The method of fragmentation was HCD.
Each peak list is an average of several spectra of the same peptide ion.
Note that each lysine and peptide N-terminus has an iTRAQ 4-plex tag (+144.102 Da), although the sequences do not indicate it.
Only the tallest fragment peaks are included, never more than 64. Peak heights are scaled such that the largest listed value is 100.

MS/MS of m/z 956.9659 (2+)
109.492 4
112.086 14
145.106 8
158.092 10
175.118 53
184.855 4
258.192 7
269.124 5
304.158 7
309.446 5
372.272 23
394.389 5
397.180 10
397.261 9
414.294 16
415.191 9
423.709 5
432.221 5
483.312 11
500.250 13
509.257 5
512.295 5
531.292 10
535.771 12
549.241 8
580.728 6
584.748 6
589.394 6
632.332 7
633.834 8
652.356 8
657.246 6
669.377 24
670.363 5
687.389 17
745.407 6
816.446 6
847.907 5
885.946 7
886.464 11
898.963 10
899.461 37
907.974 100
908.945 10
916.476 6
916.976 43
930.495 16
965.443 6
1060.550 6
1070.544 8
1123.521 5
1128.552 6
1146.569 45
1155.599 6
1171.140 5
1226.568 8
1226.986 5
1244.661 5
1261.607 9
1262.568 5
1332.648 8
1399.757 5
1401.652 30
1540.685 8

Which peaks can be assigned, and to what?
precursor-H3PO4++ 907.974
y1+ 175.118
y10+ 1146.569
y13-H3PO4+ 1401.652
b5-H3PO4+ 669.377
b2+ 414.294
y8+ 930.495
R-NH3 immonium 112.086
b8-H3PO4++ 500.250
b9-H3PO4++ 535.771
b3-H3PO4+ 483.312
y1-NH3+ 158.092
y4+ 531.292
y11+ 1261.607
b2-NH3+ 397.261
y3-NH3+ 415.191
cleaved tag 145.106
y12+ 1332.648
b8++ 549.241
b9-H3PO4+ 1070.544
y5+ 632.332
y2+ 304.158
b1+ 258.192
b7-H2O+ 965.443
b9++ 584.748
y6+ 745.407
y7+ 816.446
y10-H2O+ 1128.552
y3+ 432.221

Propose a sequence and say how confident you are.
LRS[Phospho]ADSENALTVQER
Estimated probability: 90%
Other possibilities: LRSADS[Phospho]ENALTVQER [10%]
These differ only in where the modification sits.

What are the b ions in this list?
b1, b2, b8 and b9.

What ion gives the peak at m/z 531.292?
The m/z 531.292 peak is y4+, meaning the last 4 residues (VQER), charge 1+.

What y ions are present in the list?
y1, y2, y3, y4, y5, y6, y7, y8, y10, y11 and y12.

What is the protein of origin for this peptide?
Mitogen-activated protein kinase kinase kinase 3 (Map3k3, Q61084), residues 335 to 349.